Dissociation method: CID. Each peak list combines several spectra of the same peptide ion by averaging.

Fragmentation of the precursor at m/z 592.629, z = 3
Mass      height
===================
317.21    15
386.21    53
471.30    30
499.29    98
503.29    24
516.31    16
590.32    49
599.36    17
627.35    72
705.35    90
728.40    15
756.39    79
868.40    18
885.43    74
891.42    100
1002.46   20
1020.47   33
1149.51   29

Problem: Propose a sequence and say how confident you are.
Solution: RTQLQEEWDSWVAK (confidence 99%)

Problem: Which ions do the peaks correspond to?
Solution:
y3: 317.21
b3: 386.21
a4: 471.30
b4: 499.29
y4: 503.29
y5: 590.32
a5: 599.36
b5: 627.35
y6: 705.35
a6: 728.40
b6: 756.39
b7-NH3: 868.40
b7: 885.43
y7: 891.42
y8-H2O: 1002.46
y8: 1020.47
y9: 1149.51

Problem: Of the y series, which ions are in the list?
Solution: y3, y4, y5, y6, y7, y8 and y9.

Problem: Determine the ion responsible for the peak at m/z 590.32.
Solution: For m/z 590.32, the assignment is y5: the last 5 residues (SWVAK), charge 1+.

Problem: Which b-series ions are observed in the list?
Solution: b3, b4, b5, b6 and b7.